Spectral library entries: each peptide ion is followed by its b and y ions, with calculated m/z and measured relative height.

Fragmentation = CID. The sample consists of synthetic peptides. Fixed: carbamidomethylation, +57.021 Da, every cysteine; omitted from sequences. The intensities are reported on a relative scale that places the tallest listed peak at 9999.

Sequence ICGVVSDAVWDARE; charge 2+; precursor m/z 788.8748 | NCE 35
274.1220, 1339 (b_2)
304.1616, 812 (y_2)
331.1435, 1407 (b_3)
375.1987, 2546 (y_3)
423.7089, 8 (y_7^2)
430.2119, 2697 (b_4)
490.2256, 3752 (y_4)
524.7383, 9 (y_9^2)
529.2803, 2546 (b_5)
616.3123, 340 (b_6)
652.3175, 71 (y_12^2)
676.3049, 8935 (y_5)
715.3483, 4384 (b_13^2)
731.3392, 1153 (b_7)
732.3328, 1930 (y_13^2)
775.3734, 2668 (y_6)
802.3763, 1095 (b_8)
846.4105, 2380 (y_7)
901.4448, 4523 (b_9)
961.4374, 2741 (y_8)
1048.4694, 9999 (y_9)
1087.5240, 1931 (b_10)
1147.5378, 9799 (y_10)
1202.5510, 1479 (b_11)
1246.6062, 691 (y_11)
1273.5881, 829 (b_12)
1303.6277, 4460 (y_12)
1429.6892, 12 (b_13)
1463.6583, 79 (y_13)

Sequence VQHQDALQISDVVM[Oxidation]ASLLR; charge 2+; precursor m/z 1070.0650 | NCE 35
401.2871, 749 (y_3)
488.3191, 2130 (y_4)
517.2749, 517 (b_9^2)
559.3562, 568 (y_5)
608.2787, 2210 (b_5)
679.3158, 784 (b_6)
706.3916, 1161 (y_6)
792.3999, 5478 (b_7)
805.4600, 3161 (y_7)
887.9720, 940 (y_16^2)
904.5284, 1033 (y_8)
920.4584, 4689 (b_8)
926.4671, 986 (b_17^2)
956.5015, 9999 (y_17^2)
1019.5554, 5419 (y_9)
1020.5308, 657 (y_18^2)
1033.5425, 8110 (b_9)
1106.5874, 8090 (y_10)
1120.5746, 1056 (b_10)
1219.6715, 3642 (y_11)
1235.6014, 1501 (b_11)
1334.6699, 1362 (b_12)
1347.7301, 5346 (y_12)
1433.7383, 2556 (b_13)
1460.8141, 2140 (y_13)
1531.8512, 3625 (y_14)
1580.7737, 1016 (b_14)
1646.8782, 1134 (y_15)
1774.9368, 303 (y_16)
1851.9269, 405 (b_17)

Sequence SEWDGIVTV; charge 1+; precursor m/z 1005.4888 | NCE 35
318.2024, 27 (y_3)
403.1612, 549 (b_3)
431.2864, 42 (y_4)
488.3079, 262 (y_5)
518.1882, 549 (b_4)
575.2096, 388 (b_5)
603.3348, 738 (y_6)
688.2937, 5732 (b_6)
787.3621, 9999 (b_7)
789.4141, 1388 (y_7)
888.4098, 6513 (b_8)
918.4567, 51 (y_8)

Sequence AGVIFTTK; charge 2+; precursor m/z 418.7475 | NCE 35
129.0659, 438 (b_2)
147.1128, 432 (y_1)
228.1343, 3376 (b_3)
248.1605, 387 (y_2)
305.1840, 172 (y_5^2)
341.2183, 2457 (b_4)
349.2082, 1101 (y_3)
354.7182, 3427 (y_6^2)
383.2289, 209 (y_7^2)
488.2867, 666 (b_5)
496.2766, 7323 (y_4)
589.3344, 364 (b_6)
609.3607, 9999 (y_5)
690.3821, 294 (b_7)
708.4291, 2046 (y_6)
765.4505, 644 (y_7)

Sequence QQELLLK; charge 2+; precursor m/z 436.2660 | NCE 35
147.1128, 1913 (y_1)
257.1244, 571 (b_2)
260.1969, 9999 (y_2)
308.2074, 459 (y_5^2)
372.2367, 799 (y_6^2)
373.2809, 8896 (y_3)
386.1670, 3542 (b_3)
486.3650, 2866 (y_4)
499.2511, 81 (b_4)
612.3351, 2780 (b_5)
615.4076, 3659 (y_5)
725.4192, 1197 (b_6)
743.4662, 4748 (y_6)

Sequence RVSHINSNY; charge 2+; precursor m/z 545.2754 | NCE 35
182.0812, 1268 (y_1)
240.6375, 162 (b_4^2)
256.1768, 663 (b_2)
296.1241, 2182 (y_2)
297.1795, 923 (b_5^2)
343.2088, 1235 (b_3)
354.2010, 3737 (b_6^2)
383.1561, 2424 (y_3)
397.7170, 1543 (b_7^2)
454.7385, 9999 (b_8^2)
480.2677, 6860 (b_4)
497.1991, 3408 (y_4)
593.3518, 9159 (b_5)
610.2831, 1670 (y_5)
707.3947, 5493 (b_6)
747.3420, 2340 (y_6)
794.4268, 3103 (b_7)
834.3741, 637 (y_7)
908.4697, 281 (b_8)

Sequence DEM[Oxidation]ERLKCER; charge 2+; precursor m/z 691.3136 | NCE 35
245.0768, 58 (b_2)
304.1616, 123 (y_2)
339.1316, 38 (b_5^2)
431.2398, 1999 (y_6^2)
464.1922, 474 (y_3)
495.7611, 388 (y_7^2)
521.1548, 65 (b_4)
539.7365, 61 (b_8^2)
569.2788, 2486 (y_8^2)
592.2872, 657 (y_4)
604.2578, 313 (b_9^2)
633.8001, 9999 (y_9^2)
677.2559, 492 (b_5)
705.3712, 476 (y_5)
790.3400, 229 (b_6)
861.4724, 148 (y_6)
918.4349, 324 (b_7)
990.5150, 36 (y_7)
1078.4656, 49 (b_8)
1137.5503, 14 (y_8)
1207.5082, 1132 (b_9)